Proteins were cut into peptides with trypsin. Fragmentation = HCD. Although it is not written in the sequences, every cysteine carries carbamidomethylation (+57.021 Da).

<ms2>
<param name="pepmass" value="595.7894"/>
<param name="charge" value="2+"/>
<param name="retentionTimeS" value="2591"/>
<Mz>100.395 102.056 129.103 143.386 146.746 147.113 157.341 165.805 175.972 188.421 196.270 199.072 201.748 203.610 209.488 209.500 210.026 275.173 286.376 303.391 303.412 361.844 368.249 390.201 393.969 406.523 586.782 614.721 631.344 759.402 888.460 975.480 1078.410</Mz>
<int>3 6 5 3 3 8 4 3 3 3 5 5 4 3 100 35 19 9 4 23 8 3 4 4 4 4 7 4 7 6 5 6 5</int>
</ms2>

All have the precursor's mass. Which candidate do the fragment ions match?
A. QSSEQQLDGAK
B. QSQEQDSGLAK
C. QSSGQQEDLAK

Option A: QSSEQQLDGAK. Series b and y, matched ions: 6 for A, 2 for B and 2 for C.

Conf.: confident, 99%
Ions assigned:
275.173 y3
147.113 y1
631.344 y6
586.782 precursor-18^2+
102.056 immonium E
975.480 y9
759.402 y7
129.103 y1-18
199.072 b2-17
390.201 y4